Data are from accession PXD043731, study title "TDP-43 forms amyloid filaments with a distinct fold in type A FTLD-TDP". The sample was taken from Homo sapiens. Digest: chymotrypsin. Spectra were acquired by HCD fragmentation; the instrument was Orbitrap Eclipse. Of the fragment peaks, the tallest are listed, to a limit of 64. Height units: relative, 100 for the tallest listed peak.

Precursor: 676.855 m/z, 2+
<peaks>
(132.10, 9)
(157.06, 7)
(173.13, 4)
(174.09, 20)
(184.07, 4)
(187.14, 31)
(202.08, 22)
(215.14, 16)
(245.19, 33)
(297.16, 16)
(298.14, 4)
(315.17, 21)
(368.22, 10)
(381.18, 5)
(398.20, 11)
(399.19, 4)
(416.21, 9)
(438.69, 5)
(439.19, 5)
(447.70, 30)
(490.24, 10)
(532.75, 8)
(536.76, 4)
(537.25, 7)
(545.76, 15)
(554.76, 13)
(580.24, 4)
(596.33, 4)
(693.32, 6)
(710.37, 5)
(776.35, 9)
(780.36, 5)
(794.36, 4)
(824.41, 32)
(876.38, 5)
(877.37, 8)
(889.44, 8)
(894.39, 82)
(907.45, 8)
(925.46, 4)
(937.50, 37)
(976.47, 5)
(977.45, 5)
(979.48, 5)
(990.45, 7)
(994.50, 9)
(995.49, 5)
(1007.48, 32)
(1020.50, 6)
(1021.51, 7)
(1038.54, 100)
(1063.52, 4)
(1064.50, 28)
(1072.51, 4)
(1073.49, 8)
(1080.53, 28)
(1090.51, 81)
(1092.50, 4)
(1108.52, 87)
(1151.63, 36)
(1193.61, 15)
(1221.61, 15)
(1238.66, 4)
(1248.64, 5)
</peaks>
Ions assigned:
m/z 132.10: y1 +L
m/z 245.19: y2 +L
m/z 596.33: y5 +D[Cation:Na]IT
m/z 710.37: y6 +N
m/z 824.41: y7 +N
m/z 937.50: y8 +I
m/z 1038.54: y9 +T
m/z 1151.63: y10 +L
m/z 1238.66: y11 +S
m/z 202.08: b2 +NS
m/z 315.17: b3 +L
m/z 416.21: b4 +T
m/z 894.39: b8
m/z 1007.48: b9 +I
m/z 1108.52: b10 +T
m/z 1221.61: b11 +L
m/z 1021.51: y9-NH3
m/z 184.07: b2-H2O
m/z 297.16: b3-H2O
m/z 298.14: b3-NH3
m/z 398.20: b4-H2O
m/z 876.38: b8-H2O
m/z 877.37: b8-NH3
m/z 990.45: b9-NH3
m/z 1090.51: b10-H2O
m/z 174.09: a2
m/z 979.48: a9
m/z 1080.53: a10
m/z 1193.61: a11
m/z 187.14: int(LT-CO)
m/z 215.14: int(LT)
Match: NSLTINNDITLL, carrying a sodium ion in place of a proton (+21.982 Da) at an undetermined site
Confidence: 90%
Precursor neutral mass: 1351.695 Da